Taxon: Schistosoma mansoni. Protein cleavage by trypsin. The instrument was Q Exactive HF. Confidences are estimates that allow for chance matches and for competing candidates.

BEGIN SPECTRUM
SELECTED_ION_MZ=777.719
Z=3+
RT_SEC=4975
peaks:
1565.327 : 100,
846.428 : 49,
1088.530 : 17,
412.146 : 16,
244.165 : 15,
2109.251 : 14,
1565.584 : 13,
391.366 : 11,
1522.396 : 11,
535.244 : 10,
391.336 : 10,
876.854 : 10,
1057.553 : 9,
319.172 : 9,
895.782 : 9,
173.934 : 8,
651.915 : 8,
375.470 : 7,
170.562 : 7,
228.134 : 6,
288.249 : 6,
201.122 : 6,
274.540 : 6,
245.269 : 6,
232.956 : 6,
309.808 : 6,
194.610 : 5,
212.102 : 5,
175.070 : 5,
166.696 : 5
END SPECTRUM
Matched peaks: 319.172 -> y3 +SGR | 535.244 -> y5 +TD | 846.428 -> y8 +PTI | 1088.530 -> y10 +NQ | 412.146 -> b4 | 212.102 -> a2
Potential peptides:
- (-17.03)-QQDGYEISLLINQPTITDSGR, probability 90%
Calculated monoisotopic mass: 2330.1390 Da; Backbone bonds with an ion: 5 of 20; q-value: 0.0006